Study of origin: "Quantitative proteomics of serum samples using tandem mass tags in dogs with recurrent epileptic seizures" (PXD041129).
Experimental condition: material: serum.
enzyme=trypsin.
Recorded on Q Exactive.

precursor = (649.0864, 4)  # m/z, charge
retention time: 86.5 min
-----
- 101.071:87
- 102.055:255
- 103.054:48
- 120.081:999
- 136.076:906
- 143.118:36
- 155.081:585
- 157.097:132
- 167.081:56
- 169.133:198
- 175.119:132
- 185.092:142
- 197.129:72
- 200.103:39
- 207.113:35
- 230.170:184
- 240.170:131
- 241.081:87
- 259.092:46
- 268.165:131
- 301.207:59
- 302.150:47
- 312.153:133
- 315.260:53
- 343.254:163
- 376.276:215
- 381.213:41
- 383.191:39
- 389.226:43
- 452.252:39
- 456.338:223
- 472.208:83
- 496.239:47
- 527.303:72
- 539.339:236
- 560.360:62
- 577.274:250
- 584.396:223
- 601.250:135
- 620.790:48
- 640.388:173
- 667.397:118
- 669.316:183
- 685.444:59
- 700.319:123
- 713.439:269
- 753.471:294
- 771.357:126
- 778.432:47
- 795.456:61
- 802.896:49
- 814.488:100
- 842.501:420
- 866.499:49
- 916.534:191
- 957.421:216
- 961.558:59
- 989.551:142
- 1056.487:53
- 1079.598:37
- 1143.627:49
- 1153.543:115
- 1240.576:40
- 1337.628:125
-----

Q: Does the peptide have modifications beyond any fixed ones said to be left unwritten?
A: Yes. Modification list: a TMT 6/10/11-plex tag on the N-terminus and carbamidomethylation on C19.

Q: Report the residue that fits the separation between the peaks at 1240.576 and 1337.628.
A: Taking the difference yields 97.052, in agreement with proline (P), residue mass 97.053.

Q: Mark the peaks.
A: [(175.119, "y1"), (472.208, "y3"), (601.250, "y4"), (700.319, "y5"), (771.357, "y6"), (957.421, "y8"), (1056.487, "y9"), (1153.543, "y10"), (577.274, "y10^2"), (1240.576, "y11"), (620.790, "y11^2"), (1337.628, "y12"), (669.316, "y12^2"), (802.896, "y15^2"), (343.254, "b1"), (456.338, "b2"), (584.396, "b3"), (713.439, "b4"), (989.551, "b6"), (1143.627, "b8"), (315.260, "a1"), (685.444, "a4"), (961.558, "a6"), (268.165, "internal-PGI"), (302.150, "internal-FPG"), (312.153, "internal-PVD"), (381.213, "internal-PSPV"), (383.191, "internal-PVDA"), (452.252, "internal-PGIPS"), (496.239, "internal-PSPVD"), (101.071, "immonium Q"), (102.055, "immonium E"), (120.081, "immonium F"), (230.170, "tag ion")]

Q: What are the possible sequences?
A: [TMT6plex]-LLQEEFPGIPSPVDAAVEC[Carbamidomethyl]HR (confidence 0.99)

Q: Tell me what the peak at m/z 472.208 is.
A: The identity of the m/z 472.208 peak is y3: the last 3 residues (CHR), charge 1+.

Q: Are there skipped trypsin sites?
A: Zero.